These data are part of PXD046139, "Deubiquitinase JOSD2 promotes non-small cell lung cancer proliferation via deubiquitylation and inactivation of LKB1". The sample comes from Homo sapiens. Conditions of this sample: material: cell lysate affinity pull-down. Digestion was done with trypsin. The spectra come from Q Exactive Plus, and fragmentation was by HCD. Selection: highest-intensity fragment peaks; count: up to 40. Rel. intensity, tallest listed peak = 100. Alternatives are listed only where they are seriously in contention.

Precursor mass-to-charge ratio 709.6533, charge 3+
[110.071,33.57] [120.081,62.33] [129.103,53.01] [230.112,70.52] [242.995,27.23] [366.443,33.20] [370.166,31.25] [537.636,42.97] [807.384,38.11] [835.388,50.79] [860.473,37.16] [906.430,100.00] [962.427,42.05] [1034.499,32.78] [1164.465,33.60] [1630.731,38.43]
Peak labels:
  835.388 y(7)
  906.430 y(8) +A
  1034.499 y(9) +Q
  230.112 b(2) +TQ
  962.427 b(9)
  129.103 y(1)-18
  370.166 b(4)-18
  120.081 Imm-F
Match: TQSAPNFTDMQANC[Carbamidomethyl]VDISK, fairly confident, 90%
PTMs: carbamidomethylation on C14 | Calculated monoisotopic mass: 2125.9409 Da | Explained intensity: 61% | Bonds covered: 5 of 18 | Taxon: Homo sapiens | Measured neutral mass: 2125.938 Da